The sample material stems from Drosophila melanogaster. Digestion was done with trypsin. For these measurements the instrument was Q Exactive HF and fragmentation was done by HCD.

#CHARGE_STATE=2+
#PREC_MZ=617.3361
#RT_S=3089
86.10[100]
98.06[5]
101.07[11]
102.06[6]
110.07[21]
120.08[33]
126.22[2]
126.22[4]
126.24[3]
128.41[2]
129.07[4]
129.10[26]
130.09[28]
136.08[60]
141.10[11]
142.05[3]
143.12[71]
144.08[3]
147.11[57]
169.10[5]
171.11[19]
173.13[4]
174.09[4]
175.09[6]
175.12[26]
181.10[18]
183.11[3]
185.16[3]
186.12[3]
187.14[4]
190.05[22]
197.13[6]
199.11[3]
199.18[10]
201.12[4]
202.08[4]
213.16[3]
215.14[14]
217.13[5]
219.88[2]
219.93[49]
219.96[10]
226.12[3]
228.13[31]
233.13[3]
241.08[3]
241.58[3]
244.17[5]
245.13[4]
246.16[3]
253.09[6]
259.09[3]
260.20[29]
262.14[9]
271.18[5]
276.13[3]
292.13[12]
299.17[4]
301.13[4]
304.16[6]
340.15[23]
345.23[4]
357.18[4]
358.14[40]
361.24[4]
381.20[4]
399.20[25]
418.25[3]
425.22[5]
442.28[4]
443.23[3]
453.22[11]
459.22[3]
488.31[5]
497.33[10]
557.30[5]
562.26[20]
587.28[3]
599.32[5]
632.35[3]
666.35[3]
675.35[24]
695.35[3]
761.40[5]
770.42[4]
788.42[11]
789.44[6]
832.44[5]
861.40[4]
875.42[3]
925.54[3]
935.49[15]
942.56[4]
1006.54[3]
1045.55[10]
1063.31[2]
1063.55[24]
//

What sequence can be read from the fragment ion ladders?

Precursor (2+) at m/z 617.3361: neutral mass 1232.658 Da.

y series, C-terminal residue first, counted from water plus a proton (19.018):
y1 147.11: +128.09 = K
y2 262.14: +115.03 = D
y3 399.20: +137.06 = H
y4 562.26: +163.06 = Y
y5 675.35: +113.09 = L/I
y6 788.42: +113.07 = L/I
y7 935.49: +147.07 = F
y8 1006.54: +71.05 = A
y9 1063.55: +57.01 = G
Subtracting the last y ion from MH+: 170.11 = a gap that may be A + V, or G + L/I (this step gives no order)

b series, reading in from the N-terminus, initial value a proton (1.007):
b2 171.11: +170.10 = a gap that may be A + V, or G + L/I (this step gives no order)
b3 228.13: +57.02 = G
b4 299.17: +71.04 = A

What the steps support is <gap 170.10>GAFLLYHDK; they leave the rest open. L stands for leucine or isoleucine, which have the same mass.

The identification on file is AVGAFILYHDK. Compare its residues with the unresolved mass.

The gap of 170.10 is AV, calculated 170.106.
The whole peptide comes to 1232.655 Da, against 1232.658 measured.

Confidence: 0.99
Interpreted peaks:
147.11	y1
262.14	y2
399.20	y3
562.26	y4
675.35	y5
788.42	y6
935.49	y7
1006.54	y8
1063.55	y9
171.11	b2
228.13	b3
299.17	b4
129.10	y1-H2O
130.09	y1-NH3
770.42	y6-H2O
1045.55	y9-H2O
143.12	a2
271.18	a4
101.07	GA-CO internal
129.07	GA internal
253.09	HD internal
276.13	GAF internal
301.13	YH internal
86.10	imm. L/I
110.07	imm. H
120.08	imm. F
136.08	imm. Y